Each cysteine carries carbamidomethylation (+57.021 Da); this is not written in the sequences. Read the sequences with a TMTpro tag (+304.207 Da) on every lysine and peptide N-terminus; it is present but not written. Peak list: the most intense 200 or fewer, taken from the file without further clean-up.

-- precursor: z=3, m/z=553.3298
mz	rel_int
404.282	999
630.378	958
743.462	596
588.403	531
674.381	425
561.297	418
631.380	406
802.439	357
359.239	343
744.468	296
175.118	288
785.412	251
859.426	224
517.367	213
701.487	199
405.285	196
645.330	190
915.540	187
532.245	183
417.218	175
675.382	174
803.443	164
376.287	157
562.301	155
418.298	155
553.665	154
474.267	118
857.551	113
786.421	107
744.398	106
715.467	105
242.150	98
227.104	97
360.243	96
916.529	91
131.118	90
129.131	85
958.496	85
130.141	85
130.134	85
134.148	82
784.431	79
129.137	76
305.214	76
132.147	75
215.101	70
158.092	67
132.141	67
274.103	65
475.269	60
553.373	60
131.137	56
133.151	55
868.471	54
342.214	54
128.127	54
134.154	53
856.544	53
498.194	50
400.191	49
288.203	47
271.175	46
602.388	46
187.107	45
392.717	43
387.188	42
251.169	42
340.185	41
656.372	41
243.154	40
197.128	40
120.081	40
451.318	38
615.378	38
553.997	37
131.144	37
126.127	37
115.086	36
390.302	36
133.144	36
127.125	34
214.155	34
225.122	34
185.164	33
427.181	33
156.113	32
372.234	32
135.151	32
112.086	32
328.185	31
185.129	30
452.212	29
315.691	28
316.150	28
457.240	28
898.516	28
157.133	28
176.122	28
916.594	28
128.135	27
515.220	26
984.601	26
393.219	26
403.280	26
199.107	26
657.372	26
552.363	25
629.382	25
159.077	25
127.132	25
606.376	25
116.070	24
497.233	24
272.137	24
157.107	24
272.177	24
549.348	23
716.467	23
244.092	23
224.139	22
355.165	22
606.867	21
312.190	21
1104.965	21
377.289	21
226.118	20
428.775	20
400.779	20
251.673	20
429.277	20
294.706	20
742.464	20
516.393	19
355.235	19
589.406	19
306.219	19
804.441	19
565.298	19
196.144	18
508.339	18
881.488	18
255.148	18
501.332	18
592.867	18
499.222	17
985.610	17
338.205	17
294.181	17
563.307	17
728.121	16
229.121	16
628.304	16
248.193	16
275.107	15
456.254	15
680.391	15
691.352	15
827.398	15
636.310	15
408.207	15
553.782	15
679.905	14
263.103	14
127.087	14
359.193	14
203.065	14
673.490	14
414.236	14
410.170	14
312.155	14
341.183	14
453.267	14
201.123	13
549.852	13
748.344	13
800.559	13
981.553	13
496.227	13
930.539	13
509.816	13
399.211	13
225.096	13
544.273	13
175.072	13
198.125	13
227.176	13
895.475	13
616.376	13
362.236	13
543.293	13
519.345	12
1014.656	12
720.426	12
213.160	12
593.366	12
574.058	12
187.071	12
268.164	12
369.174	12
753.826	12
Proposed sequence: VPEILQLSDALR 0.99
Precursor error: -3.6 ppm
Backbone bonds with an ion: 11 of 11
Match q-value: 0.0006
Source protein: Cysteine--tRNA ligase, cytoplasmic (CARS1, P49589)
Residues: 607-618
Protein's organism: Homo sapiens
Order not shown by the fragments: none
Peak labels:
- 112.086: immonium R-NH3
- 126.127: reporter
- 127.125: reporter
- 127.132: reporter
- 128.127: reporter
- 128.135: reporter
- 129.131: reporter
- 129.137: reporter
- 130.134: reporter
- 130.141: reporter
- 131.137: reporter
- 131.144: reporter
- 132.141: reporter
- 132.147: reporter
- 133.144: reporter
- 133.151: reporter
- 134.148: reporter
- 134.154: reporter
- 135.151: reporter
- 157.107: y1-H2O
- 157.133: internal AL-CO
- 158.092: y1-NH3
- 159.077: internal DA-CO
- 175.072: internal SD-CO
- 175.118: y1
- 176.122: y1 isotope
- 185.129: internal AL
- 187.071: internal DA
- 199.107: internal PE-CO
- 201.123: internal LS
- 203.065: internal SD
- 214.155: internal LQ-CO
- 227.104: internal PE
- 227.176: internal IL
- 229.121: y4-NH3²⁺
- 242.150: internal LQ
- 243.154: internal LQ isotope
- 271.175: y2-NH3
- 274.103: internal SDA
- 275.107: internal SDA isotope
- 288.203: y2
- 305.214: tag ion
- 306.219: tag ion isotope
- 316.150: internal LSD
- 340.185: internal PEI
- 342.214: y3-NH3
- 355.235: internal ILQ
- 359.239: y3
- 360.243: y3 isotope
- 376.287: a1
- 377.289: a1 isotope
- 387.188: internal LSDA
- 392.717: y7-H2O²⁺
- 393.219: y7-H2O²⁺ isotope
- 404.282: b1
- 405.285: b1 isotope
- 453.267: internal PEIL
- 456.254: y4-H2O
- 457.240: y4-NH3
- 474.267: y4
- 475.269: y4 isotope
- 501.332: b2
- 544.273: y5-NH3
- 561.297: y5
- 562.301: y5 isotope
- 563.307: y5 2nd isotope
- 630.378: b3
- 631.380: b3 isotope
- 656.372: y6-H2O
- 657.372: y6-H2O isotope
- 674.381: y6
- 675.382: y6 isotope
- 715.467: a4
- 716.467: a4 isotope
- 743.462: b4
- 744.468: b4 isotope
- 784.431: y7-H2O
- 785.412: y7-NH3
- 786.421: y7-NH3 isotope
- 802.439: y7
- 803.443: y7 isotope
- 804.441: y7 2nd isotope
- 856.544: b5
- 984.601: b6
- 985.610: b6 isotope

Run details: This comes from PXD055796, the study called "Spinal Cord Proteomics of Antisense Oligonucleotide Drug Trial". This one is from Homo sapiens. Conditions of this sample: run type: fraction series; material: spinal cord tissue; extract: high-pH reversed-phase peptide fraction; fraction: 06. The peptides come from proteins digested with trypsin. MS2 spectra: HCD, acquired on Orbitrap Astral.